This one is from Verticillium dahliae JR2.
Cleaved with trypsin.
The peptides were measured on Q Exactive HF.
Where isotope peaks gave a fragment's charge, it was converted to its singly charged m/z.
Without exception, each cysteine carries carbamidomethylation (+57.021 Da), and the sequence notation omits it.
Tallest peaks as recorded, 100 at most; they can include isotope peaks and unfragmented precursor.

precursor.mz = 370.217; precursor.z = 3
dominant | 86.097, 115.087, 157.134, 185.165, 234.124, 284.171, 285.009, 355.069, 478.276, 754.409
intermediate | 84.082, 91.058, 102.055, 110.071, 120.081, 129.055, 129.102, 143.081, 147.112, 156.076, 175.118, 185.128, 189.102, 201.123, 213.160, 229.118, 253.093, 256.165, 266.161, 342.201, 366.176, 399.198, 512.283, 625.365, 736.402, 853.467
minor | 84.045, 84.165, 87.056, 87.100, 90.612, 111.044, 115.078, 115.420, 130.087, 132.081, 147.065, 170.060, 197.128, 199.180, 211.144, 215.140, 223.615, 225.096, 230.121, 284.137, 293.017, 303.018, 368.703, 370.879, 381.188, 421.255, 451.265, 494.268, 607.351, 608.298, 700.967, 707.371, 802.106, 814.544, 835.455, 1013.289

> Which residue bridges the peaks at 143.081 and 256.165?
With a residue mass of 113.084, leucine or isoleucine (L/I) matches the gap of 113.084.

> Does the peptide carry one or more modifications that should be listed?
No, none to report.

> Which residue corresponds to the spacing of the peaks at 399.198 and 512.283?
The separation is 113.085, consistent with leucine or isoleucine (L/I) at residue mass 113.084.

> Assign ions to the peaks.
147.112 = y1 +K, 284.171 = y2 +H, 399.198 = y3 +D, 512.283 = y4 +I, 625.365 = y5 +I, 754.409 = y6 +E, 853.467 = y7 +V, 143.081 = b2 +AA, 256.165 = b3 +I, 129.102 = y1-H2O, 130.087 = y1-NH3, 266.161 = y2-H2O, 381.188 = y3-H2O, 494.268 = y4-H2O, 607.351 = y5-H2O, 736.402 = y6-H2O, 115.087 = a2, 157.134 = int AI-CO, 185.128 = int AI, 185.165 = int IV-CO, 201.123 = int VE-CO, 213.160 = int IV, 225.096 = int DH-CO, 229.118 = int VE, 253.093 = int DH, 342.201 = int IVE, 366.176 = int IDH, 84.045 = imm E-H2O, 84.082 = imm K-NH3, 86.097 = imm L/I, 102.055 = imm E, 110.071 = imm H, 87.100 = imm L/I 13C, 230.121 = int VE 13C

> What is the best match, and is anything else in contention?
AAIVEIIDHK
How sure: very strong
Other contenders: none

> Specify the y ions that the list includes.
y1, y2, y3, y4, y5, y6 and y7.

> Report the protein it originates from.
Large ribosomal subunit protein eL14 domain-containing protein (BJF96_g8771, A0A2J8E1S0), residues 33 to 42.

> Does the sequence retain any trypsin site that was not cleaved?
None.